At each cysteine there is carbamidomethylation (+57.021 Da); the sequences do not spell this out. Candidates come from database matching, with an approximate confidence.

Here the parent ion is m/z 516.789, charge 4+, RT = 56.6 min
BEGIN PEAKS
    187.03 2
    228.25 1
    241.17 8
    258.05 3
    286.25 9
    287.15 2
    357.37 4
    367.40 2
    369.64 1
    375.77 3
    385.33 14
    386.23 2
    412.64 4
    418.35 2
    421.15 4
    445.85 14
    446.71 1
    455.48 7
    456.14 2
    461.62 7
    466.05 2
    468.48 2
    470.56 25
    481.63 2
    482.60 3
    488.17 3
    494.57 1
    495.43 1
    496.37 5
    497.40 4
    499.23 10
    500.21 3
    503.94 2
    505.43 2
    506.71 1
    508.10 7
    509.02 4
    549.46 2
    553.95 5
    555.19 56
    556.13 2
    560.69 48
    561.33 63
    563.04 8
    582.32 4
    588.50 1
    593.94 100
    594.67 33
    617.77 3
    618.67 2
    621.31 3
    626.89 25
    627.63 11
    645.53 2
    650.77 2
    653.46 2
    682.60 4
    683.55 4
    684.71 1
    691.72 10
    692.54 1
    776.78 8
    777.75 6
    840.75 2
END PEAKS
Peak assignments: 445.85 y8++; 563.04 y10++; 691.72 y12++; 499.23 y13+++; 776.78 y14++; 593.94 y16+++; 187.03 b2+; 286.25 b3+; 683.55 b7+; 496.37 b5-NH3+; 385.33 y3+ or b4+; 560.69 y15+++ or b16+++; 626.89 y11++ or y17+++; 684.71 b7+ 13C
ID: N(deam)AVVQGLEQPHGLVVHPLR (confidence 95%)
PTMs: deamidation on N1 | Formula: C92H150N28O26 | Calculated monoisotopic mass: 2063.1276 Da | Share of listed intensity explained: 44% | Bond coverage: 7 of 18 | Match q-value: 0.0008 | Protein: Prolow-density lipoprotein receptor-related protein 1 (Lrp1, Q91ZX7) | Organism: Mus musculus | Measured neutral mass: 2063.127 Da | Residues the ladder does not order: N1-A2, V4-Q5, E8-Q9, P10-H11, G12-R19

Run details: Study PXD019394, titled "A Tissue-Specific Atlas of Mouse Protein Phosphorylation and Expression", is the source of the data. The sample is from Mus musculus. Digested with trypsin. Fragmentation was carried out by CID, with LTQ Orbitrap as the instrument. Fragment m/z values are accurate only to about 0.5.